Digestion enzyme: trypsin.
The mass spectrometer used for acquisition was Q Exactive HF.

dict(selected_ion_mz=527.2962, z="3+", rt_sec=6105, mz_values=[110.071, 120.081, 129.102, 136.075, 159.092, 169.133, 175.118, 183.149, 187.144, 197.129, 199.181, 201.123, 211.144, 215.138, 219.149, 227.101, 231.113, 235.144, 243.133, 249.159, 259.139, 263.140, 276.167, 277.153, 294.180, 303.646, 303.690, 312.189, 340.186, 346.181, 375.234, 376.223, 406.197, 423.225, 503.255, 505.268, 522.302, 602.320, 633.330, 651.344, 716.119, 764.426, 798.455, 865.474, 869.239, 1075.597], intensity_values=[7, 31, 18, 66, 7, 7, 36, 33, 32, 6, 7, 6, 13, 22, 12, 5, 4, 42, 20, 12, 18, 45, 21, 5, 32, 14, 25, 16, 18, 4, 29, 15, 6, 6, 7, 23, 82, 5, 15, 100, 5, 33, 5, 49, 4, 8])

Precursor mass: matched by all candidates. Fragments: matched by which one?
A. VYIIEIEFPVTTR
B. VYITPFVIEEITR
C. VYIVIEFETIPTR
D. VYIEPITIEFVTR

D, i.e. VYIEPITIEFVTR. Looking at matched b and y ions, we get 4 for A, 4 for B, 5 for C and 12 for D.

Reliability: 0.99
Marked peaks:
175.118 → y1
276.167 → y2
375.234 → y3
522.302 → y4
651.344 → y5
764.426 → y6
865.474 → y7
1075.597 → y9
263.140 → b2
376.223 → b3
505.268 → b4
602.320 → b5
259.139 → y2-NH3
633.330 → y5-H2O
235.144 → a2
183.149 → internal PI-CO
187.144 → internal IT-CO
197.129 → internal IT-H2O
201.123 → internal VT
211.144 → internal PI
215.138 → internal IT
227.101 → internal EP
243.133 → internal IE
249.159 → internal YI-CO
277.153 → internal YI
294.180 → internal PIT-H2O
312.189 → internal PIT
340.186 → internal IEP
406.197 → internal YIE
120.081 → immonium F
136.075 → immonium Y